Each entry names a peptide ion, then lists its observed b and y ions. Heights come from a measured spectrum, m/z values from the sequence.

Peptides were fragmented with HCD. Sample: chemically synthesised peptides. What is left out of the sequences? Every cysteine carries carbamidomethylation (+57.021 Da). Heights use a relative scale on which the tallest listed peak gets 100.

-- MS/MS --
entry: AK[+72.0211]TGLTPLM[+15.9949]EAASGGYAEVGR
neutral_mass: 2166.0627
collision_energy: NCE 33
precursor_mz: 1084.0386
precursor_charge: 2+
175.1190,13% [y1+]
232.1404,28% [y2+]
272.1605,84% [b2+]
331.2088,27% [y3+]
373.2082,60% [b3+]
430.2296,18% [b4+]
460.2514,15% [y4+]
531.2885,20% [y5+]
543.3137,13% [b5+]
644.3614,20% [b6+]
657.2932,2% [y13++]
694.3519,10% [y6+]
713.8352,2% [y14++]
751.3734,9% [y7+]
762.3616,26% [y15++]
808.3948,33% [y8+]
812.8854,8% [y16++]
895.4268,62% [y9+]
948.4620,2% [y19++]
966.4639,56% [y10+]
968.4720,5% [b19++]
1037.5011,50% [y11+]
1166.5437,44% [y12+]
1313.5791,21% [y13+]
1426.6631,8% [y14+]
1523.7158,100% [y15+]
1624.7635,23% [y16+]
1794.8690,6% [y18+]
1895.9167,8% [y19+]

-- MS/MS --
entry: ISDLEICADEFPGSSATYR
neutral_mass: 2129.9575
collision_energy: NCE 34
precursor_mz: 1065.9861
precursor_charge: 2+
175.1190,100% [y1+]
201.1234,17% [b2+]
316.1503,36% [b3+]
439.2299,41% [y3+]
558.2770,13% [b5+]
838.4053,39% [y8+]
985.4738,21% [y9+]
1114.5164,13% [y10+]

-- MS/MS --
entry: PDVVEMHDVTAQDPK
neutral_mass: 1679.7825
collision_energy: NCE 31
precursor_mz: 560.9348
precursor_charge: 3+
147.1128,31% [y1+]
180.0999,1% [y3++]
213.0870,41% [b2+]
244.1656,100% [y2+]
312.1554,18% [b3+]
330.1716,2% [y6++]
359.1925,2% [y3+]
404.6866,2% [b7++]
411.2238,1% [b4+]
462.2000,17% [b8++]
487.2511,3% [y4+]
505.7487,3% [y9++]
511.7342,1% [b9++]
540.2664,4% [b5+]
558.2882,1% [y5+]
562.2581,4% [b10++]
571.2690,1% [y10++]
597.7766,1% [b11++]
635.7902,1% [y11++]
659.3359,9% [y6+]
661.8059,1% [b12++]
671.3069,2% [b6+]
685.3245,3% [y12++]
719.3194,4% [b13++]
734.8586,4% [y13++]
758.4043,6% [y7+]
792.3721,6% [y14++]
808.3658,1% [b7+]
873.4312,8% [y8+]
923.3928,4% [b8+]
1010.4902,3% [y9+]
1022.4612,3% [b9+]
1123.5088,1% [b10+]
1141.5306,1% [y10+]
1194.5459,1% [b11+]
1270.5732,1% [y11+]
1322.6045,1% [b12+]
1369.6416,1% [y12+]
1437.6315,1% [b13+]

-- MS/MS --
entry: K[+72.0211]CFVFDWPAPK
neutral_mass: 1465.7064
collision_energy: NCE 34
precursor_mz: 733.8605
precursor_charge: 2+
147.1128,12% [y1+]
244.1656,100% [y2+]
315.2027,9% [y3+]
412.2554,70% [y4+]
576.7628,4% [b8++]
598.3348,43% [y5+]
713.3617,10% [y6+]
860.4301,30% [y7+]
959.4985,20% [y8+]
1106.5669,31% [y9+]

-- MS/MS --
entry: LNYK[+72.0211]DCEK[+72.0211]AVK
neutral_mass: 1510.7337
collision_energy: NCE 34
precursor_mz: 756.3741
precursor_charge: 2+
147.1128,31% [y1+]
228.1343,100% [b2+]
246.1812,18% [y2+]
317.2183,25% [y3+]
391.1976,20% [b3+]
517.3344,30% [y4+]
591.3137,2% [b4+]
646.3770,12% [y5+]
706.3406,3% [b5+]
1195.5299,4% [b8+]

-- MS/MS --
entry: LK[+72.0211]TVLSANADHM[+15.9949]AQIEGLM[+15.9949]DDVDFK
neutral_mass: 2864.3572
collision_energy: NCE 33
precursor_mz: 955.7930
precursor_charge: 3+
147.1128,38% [y1+]
294.1812,73% [y2+]
312.1554,12% [y5++]
314.2074,100% [b2+]
409.2082,42% [y3+]
415.2551,71% [b3+]
508.2766,24% [y4+]
514.3235,16% [b4+]
623.3035,17% [y5+]
738.3304,14% [y6+]
885.3658,15% [y7+]
890.8976,15% [y15++]
934.4645,21% [b17++]
998.4500,8% [y8+]
1055.4714,35% [y9+]
1076.4697,7% [y19++]
1119.9857,9% [y20++]
1176.5277,14% [y21++]
1184.5140,23% [y10+]
1226.0620,13% [y22++]
1276.5858,14% [y23++]
1297.5980,19% [y11+]
1496.6937,16% [y13+]
1780.7881,7% [y15+]

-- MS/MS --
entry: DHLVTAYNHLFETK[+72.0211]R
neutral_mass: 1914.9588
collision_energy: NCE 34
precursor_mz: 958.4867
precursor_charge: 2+
175.1190,100% [y1+]
253.0931,51% [b2+]
366.1772,40% [b3+]
914.4366,15% [b8+]
1279.6429,20% [y9+]
1440.6907,44% [b12+]
1451.7278,18% [y11+]